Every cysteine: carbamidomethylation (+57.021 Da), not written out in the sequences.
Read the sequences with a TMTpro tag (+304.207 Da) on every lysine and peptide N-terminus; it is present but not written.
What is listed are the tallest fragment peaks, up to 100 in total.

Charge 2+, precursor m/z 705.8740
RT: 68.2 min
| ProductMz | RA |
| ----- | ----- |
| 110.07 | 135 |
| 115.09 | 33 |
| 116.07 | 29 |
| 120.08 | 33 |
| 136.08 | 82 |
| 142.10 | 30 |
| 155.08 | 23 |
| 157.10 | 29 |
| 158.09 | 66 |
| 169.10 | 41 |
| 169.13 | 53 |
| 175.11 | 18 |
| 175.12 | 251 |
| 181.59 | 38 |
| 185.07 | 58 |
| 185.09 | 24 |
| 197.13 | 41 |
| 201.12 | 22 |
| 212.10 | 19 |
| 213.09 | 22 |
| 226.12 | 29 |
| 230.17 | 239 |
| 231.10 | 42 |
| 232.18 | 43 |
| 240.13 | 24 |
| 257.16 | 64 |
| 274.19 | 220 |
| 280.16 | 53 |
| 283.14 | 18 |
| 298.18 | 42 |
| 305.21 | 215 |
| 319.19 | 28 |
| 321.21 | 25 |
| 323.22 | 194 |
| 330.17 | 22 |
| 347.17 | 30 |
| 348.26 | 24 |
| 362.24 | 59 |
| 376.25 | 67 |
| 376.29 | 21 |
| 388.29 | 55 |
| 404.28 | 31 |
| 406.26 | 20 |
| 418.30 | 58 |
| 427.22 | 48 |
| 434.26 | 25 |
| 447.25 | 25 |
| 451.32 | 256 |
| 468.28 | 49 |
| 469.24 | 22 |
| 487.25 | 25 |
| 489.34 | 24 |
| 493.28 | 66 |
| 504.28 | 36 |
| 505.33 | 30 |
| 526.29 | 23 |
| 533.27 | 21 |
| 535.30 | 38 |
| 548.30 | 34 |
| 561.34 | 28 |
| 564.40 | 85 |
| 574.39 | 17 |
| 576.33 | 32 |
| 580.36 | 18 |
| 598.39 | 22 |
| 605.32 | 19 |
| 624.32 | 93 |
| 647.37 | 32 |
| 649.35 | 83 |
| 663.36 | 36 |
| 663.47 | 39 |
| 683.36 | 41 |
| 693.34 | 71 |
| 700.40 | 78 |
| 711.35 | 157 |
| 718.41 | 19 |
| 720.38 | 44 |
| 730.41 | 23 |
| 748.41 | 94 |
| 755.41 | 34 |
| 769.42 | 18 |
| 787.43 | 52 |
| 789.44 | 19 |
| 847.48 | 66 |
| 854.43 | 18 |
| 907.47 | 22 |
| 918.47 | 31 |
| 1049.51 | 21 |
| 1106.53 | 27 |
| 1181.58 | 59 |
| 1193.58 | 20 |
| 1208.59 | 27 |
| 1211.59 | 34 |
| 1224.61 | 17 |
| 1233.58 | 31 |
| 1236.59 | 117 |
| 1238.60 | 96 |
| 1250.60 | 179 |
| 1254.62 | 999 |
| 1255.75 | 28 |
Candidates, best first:
  GMMSPVTEVR - 99%
Calculated monoisotopic mass: 1409.7331 Da | Mass error: +0.2 ppm | Share of listed intensity explained: 27% | Backbone bonds with an ion: 7 of 9 | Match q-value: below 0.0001 | From protein: Proteasome adapter and scaffold protein ECM29 (Ecpas, Q6PDI5) | Precursor neutral mass: 1409.733 Da | Stretches of unproven order: P5-V6, T7-E8
Labelled peaks: 158.09: y1-NH3, 175.12: y1, 257.16: y2-NH3, 274.19: y2, 280.16: PVT-H2O internal, 298.18: PVT internal, 305.21: whole tag, 330.17: VTE internal, 362.24: b1, 427.22: PVTE internal, 487.25: y4-NH3, 493.28: b2, 504.28: y4, 526.29: PVTEV internal, 624.32: b3, 693.34: b4-H2O, 700.40: y6, 711.35: b4, 769.42: y7-H2O, 787.43: y7, 907.47: b6, 918.47: y8, 1049.51: y9

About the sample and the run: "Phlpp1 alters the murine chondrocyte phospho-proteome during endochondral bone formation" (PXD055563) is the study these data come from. Taxonomy: Mus musculus. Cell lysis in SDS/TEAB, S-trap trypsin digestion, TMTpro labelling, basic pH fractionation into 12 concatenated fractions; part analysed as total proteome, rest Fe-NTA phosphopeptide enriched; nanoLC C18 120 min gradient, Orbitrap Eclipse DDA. Sample details: material: chondrocytes; extract: total protein (unenriched); fraction: 05. Proteins were cut into peptides with trypsin.